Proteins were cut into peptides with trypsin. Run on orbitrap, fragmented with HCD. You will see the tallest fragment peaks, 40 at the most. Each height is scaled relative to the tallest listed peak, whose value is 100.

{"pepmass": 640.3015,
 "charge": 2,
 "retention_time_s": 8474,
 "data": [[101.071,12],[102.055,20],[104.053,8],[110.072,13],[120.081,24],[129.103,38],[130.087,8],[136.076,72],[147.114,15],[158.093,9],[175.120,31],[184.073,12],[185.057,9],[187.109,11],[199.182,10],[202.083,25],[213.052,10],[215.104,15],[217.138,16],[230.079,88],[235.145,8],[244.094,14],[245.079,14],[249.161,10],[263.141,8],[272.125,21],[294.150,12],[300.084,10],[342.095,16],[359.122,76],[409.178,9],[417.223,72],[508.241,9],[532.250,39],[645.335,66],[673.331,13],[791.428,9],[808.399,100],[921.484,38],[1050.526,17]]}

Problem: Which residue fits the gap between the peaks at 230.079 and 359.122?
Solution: Delta = 129.043; match: glutamate (E) (residue mass 129.043).

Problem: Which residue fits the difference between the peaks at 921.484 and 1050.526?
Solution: Here the gap is 129.042, a match for glutamate (E) with its residue mass of 129.043.

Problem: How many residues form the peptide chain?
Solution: Residue count: 11.

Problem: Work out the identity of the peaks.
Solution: 175.12 = y1 +R, 417.22 = y4 +GNA, 532.25 = y5 +D, 645.34 = y6 +L, 808.40 = y7 +Y, 921.48 = y8 +L, 1050.53 = y9 +E, 230.08 = b2 +ND, 359.12 = b3 +E, 158.09 = y1-NH3, 213.05 = b2-NH3, 342.10 = b3-NH3, 202.08 = a2, 245.08 = internal DE, 102.06 = Imm-E, 136.08 = Imm-Y

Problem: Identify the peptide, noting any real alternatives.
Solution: {"NDELYLDGNAR": "99%"}

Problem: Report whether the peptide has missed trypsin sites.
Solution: Count: 0.

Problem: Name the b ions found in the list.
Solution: b2 and b3.